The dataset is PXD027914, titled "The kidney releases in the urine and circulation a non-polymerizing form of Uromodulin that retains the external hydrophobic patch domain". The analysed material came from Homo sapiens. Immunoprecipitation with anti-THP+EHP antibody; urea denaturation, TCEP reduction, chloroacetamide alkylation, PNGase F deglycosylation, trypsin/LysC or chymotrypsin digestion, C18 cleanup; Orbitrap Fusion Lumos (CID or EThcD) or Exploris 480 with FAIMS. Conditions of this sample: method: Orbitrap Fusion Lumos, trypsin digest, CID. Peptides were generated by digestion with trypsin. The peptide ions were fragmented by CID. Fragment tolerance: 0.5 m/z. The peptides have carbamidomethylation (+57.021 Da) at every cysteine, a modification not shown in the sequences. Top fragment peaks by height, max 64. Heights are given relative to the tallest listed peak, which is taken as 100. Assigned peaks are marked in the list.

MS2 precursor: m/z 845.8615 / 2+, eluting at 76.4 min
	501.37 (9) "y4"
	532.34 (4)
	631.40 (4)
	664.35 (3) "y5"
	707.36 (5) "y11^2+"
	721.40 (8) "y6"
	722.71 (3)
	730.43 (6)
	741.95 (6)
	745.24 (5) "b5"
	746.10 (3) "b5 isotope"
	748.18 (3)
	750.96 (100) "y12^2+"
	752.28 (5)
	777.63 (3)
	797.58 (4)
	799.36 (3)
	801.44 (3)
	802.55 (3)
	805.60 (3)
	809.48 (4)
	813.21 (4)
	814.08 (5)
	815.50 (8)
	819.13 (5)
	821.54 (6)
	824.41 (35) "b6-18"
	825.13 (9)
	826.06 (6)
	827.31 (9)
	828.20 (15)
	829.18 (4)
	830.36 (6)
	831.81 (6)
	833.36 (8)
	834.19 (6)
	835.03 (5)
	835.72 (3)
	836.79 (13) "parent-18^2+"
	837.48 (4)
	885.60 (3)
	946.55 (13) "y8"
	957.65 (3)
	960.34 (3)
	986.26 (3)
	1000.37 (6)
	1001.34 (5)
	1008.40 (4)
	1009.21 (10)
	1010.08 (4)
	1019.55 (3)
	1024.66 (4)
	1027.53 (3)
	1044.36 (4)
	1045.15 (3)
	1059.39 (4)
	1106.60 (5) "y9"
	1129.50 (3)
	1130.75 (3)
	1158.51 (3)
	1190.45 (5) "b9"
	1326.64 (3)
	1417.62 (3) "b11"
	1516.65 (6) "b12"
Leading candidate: (carb)-FSCM(ox)CPQGYQVVR [0.90]
Mods: carbamylation on the N-terminus and oxidation on M4 | Chemical formula: C70H107N21O22S3 | Calculated mass: 1689.7062 Da | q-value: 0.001 | Protein's organism: Homo sapiens | Measured neutral mass: 1689.708 Da